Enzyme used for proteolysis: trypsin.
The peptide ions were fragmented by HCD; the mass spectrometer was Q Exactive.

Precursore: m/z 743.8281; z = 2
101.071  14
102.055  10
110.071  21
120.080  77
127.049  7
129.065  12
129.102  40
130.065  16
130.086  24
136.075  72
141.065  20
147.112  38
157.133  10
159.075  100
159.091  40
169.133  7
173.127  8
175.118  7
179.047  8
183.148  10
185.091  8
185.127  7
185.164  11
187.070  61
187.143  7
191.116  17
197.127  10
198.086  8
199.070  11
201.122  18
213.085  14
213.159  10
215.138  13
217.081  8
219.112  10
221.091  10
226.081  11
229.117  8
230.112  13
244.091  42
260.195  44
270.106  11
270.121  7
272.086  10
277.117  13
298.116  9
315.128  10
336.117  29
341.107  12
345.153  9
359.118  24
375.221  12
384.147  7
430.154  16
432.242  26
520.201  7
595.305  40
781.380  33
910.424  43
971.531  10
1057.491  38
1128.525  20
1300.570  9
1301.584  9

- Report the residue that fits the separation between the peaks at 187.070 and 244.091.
  Difference 57.021, in line with glycine (G) (residue mass 57.021).

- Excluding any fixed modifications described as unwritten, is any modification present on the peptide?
  No, none to report.

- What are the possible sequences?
  1. DAGDAFEWYGDLK (0.99)

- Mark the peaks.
  147.112: y1 +K, 260.195: y2 +L, 375.221: y3 +D, 432.242: y4 +G, 595.305: y5 +Y, 781.380: y6 +W, 910.424: y7 +E, 1057.491: y8 +F, 1128.525: y9 +A, 1300.570: y11 +GD, 187.070: b2 +DA, 244.091: b3 +G, 359.118: b4 +D, 430.154: b5 +A, 129.102: y1-H2O, 130.086: y1-NH3, 226.081: b3-H2O, 341.107: b4-H2O, 159.075: a2, 101.071: internal AG-CO, 129.065: internal AG, 191.116: internal AF-CO, 201.122: internal DL-CO, 219.112: internal AF, 221.091: internal YG, 229.117: internal DL, 277.117: internal FE, 315.128: internal AGDA, 336.117: internal YGD, 102.055: immonium E, 120.080: immonium F, 136.075: immonium Y, 159.091: immonium W, 1301.584: y11 isotope